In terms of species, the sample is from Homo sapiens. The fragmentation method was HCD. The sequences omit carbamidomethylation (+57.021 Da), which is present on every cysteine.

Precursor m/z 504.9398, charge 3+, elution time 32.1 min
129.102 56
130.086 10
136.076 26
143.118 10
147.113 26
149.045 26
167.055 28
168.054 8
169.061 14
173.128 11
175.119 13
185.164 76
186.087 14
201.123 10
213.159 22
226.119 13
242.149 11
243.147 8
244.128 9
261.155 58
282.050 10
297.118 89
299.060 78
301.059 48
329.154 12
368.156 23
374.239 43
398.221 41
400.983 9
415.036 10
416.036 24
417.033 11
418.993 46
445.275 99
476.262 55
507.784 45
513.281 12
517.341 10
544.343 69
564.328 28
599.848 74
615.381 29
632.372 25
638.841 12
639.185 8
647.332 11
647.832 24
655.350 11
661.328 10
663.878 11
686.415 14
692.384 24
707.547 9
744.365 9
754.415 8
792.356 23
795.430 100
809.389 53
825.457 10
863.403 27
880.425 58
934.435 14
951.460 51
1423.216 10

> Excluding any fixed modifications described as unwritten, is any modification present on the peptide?
None to report.

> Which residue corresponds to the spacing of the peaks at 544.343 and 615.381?
The gap comes to 71.038. The residue that fits is alanine (A), residue mass 71.037.

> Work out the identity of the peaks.
445.275: y(4); 297.118: b(3)-H2O; 599.848: y(12)^2; 544.343: y(5); 261.155: y(2); 880.425: b(9)-H2O; 129.102: y(1)-H2O; 809.389: b(8)-H2O; 951.460: b(10)-H2O; 507.784: y(10)^2; 374.239: y(3); 615.381: y(6); 564.328: y(11)^2; 147.113: y(1); 692.384: y(14)^2; 368.156: b(4)-H2O; 686.415: y(7); 169.061: b(2)-H2O; 186.087: int GQ; 329.154: int RGD; 663.878: y(13)^2; 242.149: int AAV; 655.350: b(6); 130.086: y(1)-NH3; 244.128: y(2)-NH3

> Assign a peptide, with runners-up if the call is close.
EGQALRGDAAVALNK (0.99)

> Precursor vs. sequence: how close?
Calculation gives m/z 504.9425, hence an error of -5.3 ppm.